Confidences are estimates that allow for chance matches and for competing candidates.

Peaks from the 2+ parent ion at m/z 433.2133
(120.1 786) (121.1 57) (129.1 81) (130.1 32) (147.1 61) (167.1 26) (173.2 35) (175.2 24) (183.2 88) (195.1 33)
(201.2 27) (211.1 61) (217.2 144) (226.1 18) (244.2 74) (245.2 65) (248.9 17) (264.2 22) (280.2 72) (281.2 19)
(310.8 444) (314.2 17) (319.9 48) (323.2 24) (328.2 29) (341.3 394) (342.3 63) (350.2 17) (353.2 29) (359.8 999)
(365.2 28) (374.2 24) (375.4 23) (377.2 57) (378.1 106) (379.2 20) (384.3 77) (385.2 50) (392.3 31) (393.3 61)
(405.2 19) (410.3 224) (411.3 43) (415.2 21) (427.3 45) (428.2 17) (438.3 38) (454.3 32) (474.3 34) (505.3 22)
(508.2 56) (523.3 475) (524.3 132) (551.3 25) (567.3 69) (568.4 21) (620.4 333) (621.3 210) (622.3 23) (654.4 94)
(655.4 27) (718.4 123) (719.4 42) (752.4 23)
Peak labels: y(1)-H2O = 129.1, y(1) = 147.1, y(2)-H2O = 226.1, y(2) = 244.2, b(3)-H2O = 323.2, b(3) = 341.3, y(3)-H2O = 393.3, b(4)-NH3 = 438.3, y(4)-NH3 = 508.2, y(6)-H3PO4 = 654.4, y(6)-H3PO4 isotope = 655.4, y(6) = 752.4
Ranking: {"LLNNS(+79.97)PK": "98%"}
Calculated monoisotopic mass: 864.4106 Da
Mass error: +1.6 ppm
Matched intensity: 15%
Observed mass: 864.412 Da

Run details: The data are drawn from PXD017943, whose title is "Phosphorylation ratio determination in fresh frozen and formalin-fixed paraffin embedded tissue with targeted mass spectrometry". Organism(s): Homo sapiens. Instrument of acquisition: Orbitrap Fusion Lumos. Fragment tolerance: 0.5 m/z.